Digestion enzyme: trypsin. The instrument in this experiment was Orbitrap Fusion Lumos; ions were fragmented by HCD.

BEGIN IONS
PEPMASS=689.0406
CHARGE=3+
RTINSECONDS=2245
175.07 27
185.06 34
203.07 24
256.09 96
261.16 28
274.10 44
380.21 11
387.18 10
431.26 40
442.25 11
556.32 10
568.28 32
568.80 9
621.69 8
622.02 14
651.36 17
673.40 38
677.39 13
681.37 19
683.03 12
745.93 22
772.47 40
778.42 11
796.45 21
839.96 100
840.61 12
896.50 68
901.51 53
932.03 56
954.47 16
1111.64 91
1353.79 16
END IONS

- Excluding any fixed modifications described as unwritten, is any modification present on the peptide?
  Yes. To be listed: a diglycine remnant of ubiquitin on K8 and a diglycine remnant of ubiquitin on K13.

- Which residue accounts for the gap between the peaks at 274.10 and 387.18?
  A difference of 113.08 is observed; it matches leucine or isoleucine (L/I), residue mass 113.08.

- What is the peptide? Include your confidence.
  #1 DSALSTHK(gg)PIEVK(gg)GLGGK (prob. 90%)

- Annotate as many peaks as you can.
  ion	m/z
y14^2+	839.96
b3-H2O	256.09
y10	1111.64
y15^2+	896.50
y16^2+	932.03
y8	901.51
b3	274.10
y7	772.47
y5	431.26
y6	673.40
b2-H2O	185.06
internal STHK(gg)	568.28
y3	261.16
a2	175.07
b2	203.07
y12^2+	745.93
y13^2+	796.45
y11	1353.79
b8	954.47
y16^3+ isotope	622.02
y11^2+	677.39
parent-H2O^3+	683.03
y8-H2O^2+	442.25
b4	387.18
y10^2+	556.32
y16^3+	621.69